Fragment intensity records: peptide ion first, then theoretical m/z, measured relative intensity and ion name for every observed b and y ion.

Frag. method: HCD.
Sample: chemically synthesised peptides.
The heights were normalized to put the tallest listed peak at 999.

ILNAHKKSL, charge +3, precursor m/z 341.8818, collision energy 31
110.0706 999 H immonium
132.1019 390 y(1)
219.1339 599 y(2)
227.1754 80 b(2)
306.6950 539 y(5)^2+
342.2136 400 y(6)^2+
347.2289 390 y(3)
399.2350 839 y(7)^2+
446.7718 50 b(8)^2+
455.7771 440 y(8)^2+
475.3239 829 y(4)
612.3828 549 y(5)
683.4199 470 y(6)
797.4628 490 y(7)

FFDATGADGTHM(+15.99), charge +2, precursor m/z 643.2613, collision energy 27
166.0532 210 y(1)
295.1441 390 b(2)
303.1122 180 y(2)
403.1609 40 y(8)^2+
404.1598 40 y(3)
410.1711 699 b(3)
438.6794 10 y(9)^2+
461.1813 220 y(4)
481.2082 110 b(4)
569.7271 50 y(11)^2+
576.2083 230 y(5)
582.2559 70 b(5)
639.2773 20 b(6)
647.2454 150 y(6)
704.2668 789 y(7)
710.3144 20 b(7)
805.3145 699 y(8)
825.3414 20 b(8)
876.3516 360 y(9)
991.3785 999 y(10)
1138.4470 90 y(11)

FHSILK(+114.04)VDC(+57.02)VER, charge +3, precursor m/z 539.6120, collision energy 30
175.1190 140 y(1)
282.1339 20 y(4)^2+
285.1346 589 b(2)
304.1616 120 y(2)
339.6474 10 y(5)^2+
372.1666 120 b(3)
389.1816 30 y(6)^2+
403.2299 160 y(3)
420.7400 100 b(6)^2+
470.2742 30 b(7)^2+
485.2507 120 b(4)
510.2506 130 y(7)^2+
563.2606 470 y(4)
566.7926 140 y(8)^2+
598.3348 280 b(5)
623.3347 20 y(9)^2+
666.8506 80 y(10)^2+
678.2875 999 y(5)
735.3801 30 y(11)^2+
777.3560 599 y(6)
840.4727 90 b(6)
1019.4938 80 y(7)
1132.5779 40 y(8)

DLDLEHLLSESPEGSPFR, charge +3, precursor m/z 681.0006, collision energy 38
175.1190 649 y(1)
229.1183 300 b(2)
322.1874 50 y(2)
344.1452 190 b(3)
395.1981 589 y(7)^2+
419.2401 250 y(3)
438.7141 50 y(8)^2+
506.2722 100 y(4)
563.2936 999 y(5)
586.2719 60 b(5)
692.3362 609 y(6)
723.3308 380 b(6)
789.3890 859 y(7)
836.4149 360 b(7)
876.4210 160 y(8)
949.4989 180 b(8)
1005.4636 40 y(9)
1036.5310 50 b(9)
1092.4956 90 y(10)
1165.5735 40 b(10)
1205.5797 40 y(11)

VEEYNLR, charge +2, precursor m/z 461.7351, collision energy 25
175.1190 40 y(1)
229.1183 400 b(2)
283.1583 10 y(4)^2+
288.2030 30 y(2)
358.1609 40 b(3)
402.2459 60 y(3)
412.2009 20 y(6)^2+
565.3093 250 y(4)
694.3519 999 y(5)
823.3945 460 y(6)

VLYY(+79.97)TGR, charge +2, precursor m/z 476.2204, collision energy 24
213.1598 210 b(2)
232.1404 10 y(2)
333.1881 40 y(3)
370.1442 190 y(5)^2+
376.2231 10 b(3)
426.6862 180 y(6)^2+
576.2178 150 y(4)
739.2811 999 y(5)
852.3652 130 y(6)

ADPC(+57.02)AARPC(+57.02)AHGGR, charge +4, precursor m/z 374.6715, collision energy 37
175.1190 519 y(1)
187.0713 380 b(2)
213.6140 180 y(4)^2+
232.1404 100 y(2)
289.1619 649 y(3)
351.5104 50 y(10)^3+
377.6743 330 y(7)^2+
404.8539 40 y(11)^3+
426.2208 330 y(4)
455.7249 100 y(8)^2+
491.2434 290 y(9)^2+
497.2579 230 y(5)
526.7620 729 y(10)^2+
606.7773 919 y(11)^2+
657.2886 150 y(6)
754.3413 999 y(7)

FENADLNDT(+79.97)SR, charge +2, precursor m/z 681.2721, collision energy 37
175.1190 250 y(1)
262.1510 699 y(2)
277.1183 999 b(2)
391.1612 280 b(3)
462.1983 50 b(4)
672.2349 150 y(5)
785.3189 310 y(6)
900.3459 200 y(7)
1085.4259 80 y(9)

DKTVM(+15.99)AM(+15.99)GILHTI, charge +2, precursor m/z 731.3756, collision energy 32
132.1019 80 y(1)
233.1496 350 y(2)
244.1292 999 b(2)
345.1768 659 b(3)
370.2085 859 y(3)
433.6910 30 b(8)^2+
444.2453 330 b(4)
483.2926 250 y(4)
490.2330 50 b(9)^2+
509.7567 60 y(9)^2+
591.2807 100 b(5)
596.3766 40 y(5)
615.3045 509 b(11)^2+
653.3981 170 y(6)
662.3178 90 b(6)
665.8283 360 b(12)^2+
673.8622 70 y(12)^2+
800.4335 130 y(7)
809.3532 60 b(7)
866.3746 80 b(8)
871.4706 210 y(8)
979.4587 230 b(9)
1018.5060 210 y(9)
1092.5427 470 b(10)
1117.5745 120 y(10)
1218.6221 110 y(11)
1229.6017 30 b(11)

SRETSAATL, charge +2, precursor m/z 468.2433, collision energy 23
132.1019 290 y(1)
233.1496 490 y(2)
304.1867 20 y(3)
352.1721 80 b(7)^2+
402.6960 250 b(8)^2+
474.2307 30 b(4)
561.2627 50 b(5)
632.2998 210 b(6)
703.3369 999 b(7)
804.3846 569 b(8)

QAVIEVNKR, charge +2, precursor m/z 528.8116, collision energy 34
175.1190 320 y(1)
200.1030 320 b(2)
299.1714 280 b(3)
303.2139 60 y(2)
323.1876 50 y(5)^2+
379.7296 250 y(6)^2+
412.2554 20 b(4)
417.2568 180 y(3)
429.2638 120 y(7)^2+
464.7823 50 y(8)^2+
516.3253 460 y(4)
645.3679 999 y(5)
758.4519 989 y(6)
857.5203 649 y(7)
928.5574 130 y(8)